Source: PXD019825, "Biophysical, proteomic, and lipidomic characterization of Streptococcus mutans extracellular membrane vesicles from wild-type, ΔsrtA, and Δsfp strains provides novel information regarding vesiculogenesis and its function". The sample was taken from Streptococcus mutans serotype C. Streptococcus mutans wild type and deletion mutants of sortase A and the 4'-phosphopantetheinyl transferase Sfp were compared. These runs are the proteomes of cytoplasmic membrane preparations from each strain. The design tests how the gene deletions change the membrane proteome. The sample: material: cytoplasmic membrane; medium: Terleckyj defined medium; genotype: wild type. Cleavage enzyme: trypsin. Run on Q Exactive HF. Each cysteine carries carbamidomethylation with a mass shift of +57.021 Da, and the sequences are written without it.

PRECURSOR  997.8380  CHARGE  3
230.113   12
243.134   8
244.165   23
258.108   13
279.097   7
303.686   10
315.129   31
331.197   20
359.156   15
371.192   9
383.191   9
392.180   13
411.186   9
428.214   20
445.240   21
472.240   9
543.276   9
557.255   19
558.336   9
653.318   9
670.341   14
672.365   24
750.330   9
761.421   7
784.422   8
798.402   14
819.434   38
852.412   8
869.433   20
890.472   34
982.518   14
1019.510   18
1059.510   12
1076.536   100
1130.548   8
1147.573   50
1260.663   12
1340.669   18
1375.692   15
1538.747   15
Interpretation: ANEIELQALTQEIYDLAGEAFNINSPK (confident)
Mods: none
Chemical formula: C132H207N33O46
Theoretical neutral mass: 2990.4873 Da
Precursor error: +1.6 ppm
Explained intensity: 91%
Protein match: DNA polymerase I (polA, A0AAX1K1A8)
Location: 506-532
Taxon: Streptococcus mutans
Order not fixed by the main ion series: A1-E3, T10-E12, N22-I23, P26-K27
Fragment annotation:
m/z 230.113: TQ internal
m/z 243.134: EI internal
m/z 244.165: y2
m/z 258.108: QE internal
m/z 279.097: YD internal
m/z 315.129: b3
m/z 331.197: y3
m/z 359.156: TQE internal
m/z 371.192: ELQ internal
m/z 392.180: IYD internal
m/z 411.186: b4-NH3
m/z 428.214: b4
m/z 445.240: y4
m/z 472.240: LTQE internal
m/z 557.255: b5
m/z 653.318: b6-NH3
m/z 670.341: b6
m/z 672.365: y6
m/z 798.402: b7
m/z 819.434: y7
m/z 852.412: b8-NH3
m/z 869.433: b8
m/z 890.472: y8
m/z 982.518: b9
m/z 1019.510: y9
m/z 1059.510: y10-NH3
m/z 1076.536: y10
m/z 1130.548: y11-NH3
m/z 1147.573: y11
m/z 1260.663: y12
m/z 1340.669: b12
m/z 1375.692: y13
m/z 1538.747: y14